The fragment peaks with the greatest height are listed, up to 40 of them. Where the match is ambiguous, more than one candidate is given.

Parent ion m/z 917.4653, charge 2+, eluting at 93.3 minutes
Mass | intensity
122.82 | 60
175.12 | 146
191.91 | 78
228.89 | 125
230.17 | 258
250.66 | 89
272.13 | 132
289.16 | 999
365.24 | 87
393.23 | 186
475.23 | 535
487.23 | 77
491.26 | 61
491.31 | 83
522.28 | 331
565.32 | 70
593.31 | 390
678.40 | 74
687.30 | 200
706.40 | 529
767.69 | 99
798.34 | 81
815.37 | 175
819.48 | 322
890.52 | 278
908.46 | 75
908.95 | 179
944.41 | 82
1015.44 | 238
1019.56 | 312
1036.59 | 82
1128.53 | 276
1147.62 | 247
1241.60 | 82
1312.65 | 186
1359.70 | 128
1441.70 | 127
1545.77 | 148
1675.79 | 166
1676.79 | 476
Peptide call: [+229.1629]-YEAILAEQPDADNR
Chance of being right: 99%
Competing matches: none
Modifications: a TMT 6/10/11-plex tag on the N-terminus | Chemical formula: C76[13C]4H125N20[15N]O28 | Monoisotopic mass: 1832.9107 Da | Mass error: +2.9 ppm
Matched peaks: y1 (175.12); tag ion (230.17); y2-17 (272.13); y2 (289.16); a1 (365.24); b1 (393.23); y4 (475.23); b2 (522.28); a3 (565.32); b3 (593.31); a4 (678.40); y6 (687.30); b4 (706.40); y7-17 (798.34); y7 (815.37); b5 (819.48); b6 (890.52); prec-18^2+ (908.46); prec-17^2+ (908.95); y8 (944.41); y9 (1015.44); b7 (1019.56); y10 (1128.53); b8 (1147.62); y11 (1241.60); y12 (1312.65); b10 (1359.70); y13 (1441.70); b12 (1545.77)

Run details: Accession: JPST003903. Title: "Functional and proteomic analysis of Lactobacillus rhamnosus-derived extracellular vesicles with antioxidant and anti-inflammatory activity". Sampled organism(s): Lacticaseibacillus rhamnosus. Experimental condition: strain: BS-Pro-8 (KCTC 15876BP); material: bacterial vesicles (extracellular vesicles and cell-derived vesicles, pooled); method: TMT 6-plex, nano-LC C18, Orbitrap Exploris 480; tmt channels: extracellular vesicles and cell-derived vesicles. The proteins underwent trypsin digestion. Note that fragmentation was by HCD.